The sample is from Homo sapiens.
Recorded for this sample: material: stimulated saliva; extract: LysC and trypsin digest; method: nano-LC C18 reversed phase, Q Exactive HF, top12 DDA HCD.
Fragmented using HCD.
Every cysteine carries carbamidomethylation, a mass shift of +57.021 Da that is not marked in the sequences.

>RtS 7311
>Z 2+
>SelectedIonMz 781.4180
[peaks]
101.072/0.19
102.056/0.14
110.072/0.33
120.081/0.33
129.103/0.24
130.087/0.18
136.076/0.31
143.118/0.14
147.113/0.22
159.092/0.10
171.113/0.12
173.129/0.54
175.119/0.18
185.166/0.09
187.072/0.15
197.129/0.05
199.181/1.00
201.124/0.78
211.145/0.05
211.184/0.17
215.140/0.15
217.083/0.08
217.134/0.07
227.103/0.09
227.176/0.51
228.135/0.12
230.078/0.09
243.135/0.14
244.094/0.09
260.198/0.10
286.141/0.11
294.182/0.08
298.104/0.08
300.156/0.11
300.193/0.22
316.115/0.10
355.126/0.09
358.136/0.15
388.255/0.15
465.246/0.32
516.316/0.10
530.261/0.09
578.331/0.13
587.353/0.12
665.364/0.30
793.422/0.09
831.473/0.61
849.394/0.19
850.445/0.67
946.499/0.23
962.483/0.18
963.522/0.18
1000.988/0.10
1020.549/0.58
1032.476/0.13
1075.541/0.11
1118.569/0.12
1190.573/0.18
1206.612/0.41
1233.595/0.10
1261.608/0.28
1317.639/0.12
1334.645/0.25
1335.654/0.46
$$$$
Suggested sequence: LLEGEGLGQSLGNFK
Confidence: 99%
Molecular formula: C69H112N18O23; Calculated mass: 1560.8148 Da; Mass error: +4.3 ppm; Explained intensity: 64%; From protein: Tripartite motif-containing protein 29 (TRIM29, Q14134); Neutral mass: 1560.821 Da
Labelled peaks: 101.072 = Imm-Q | 102.056 = Imm-E | 120.081 = Imm-F | 129.103 = y1-H2O | 130.087 = y1-NH3 | 143.118 = int GL-CO | 147.113 = y1 | 171.113 = int GL | 173.129 = int SL-CO | 187.072 = int EG | 199.181 = a2 | 201.124 = int SL | 215.140 = int LE-CO | 227.176 = b2 | 228.135 = int GLG | 243.135 = int LE | 244.094 = int GEG | 294.182 = y2 | 298.104 = int EGE-H2O | 300.156 = int LEG | 316.115 = int EGE | 465.246 = y4 | 578.331 = y5 | 665.364 = y6 | 793.422 = y7 | 850.445 = y8 | 946.499 = y9-NH3 | 963.522 = y9 | 1020.549 = y10 | 1206.612 = y12 | 1317.639 = y13-H2O | 1335.654 = y13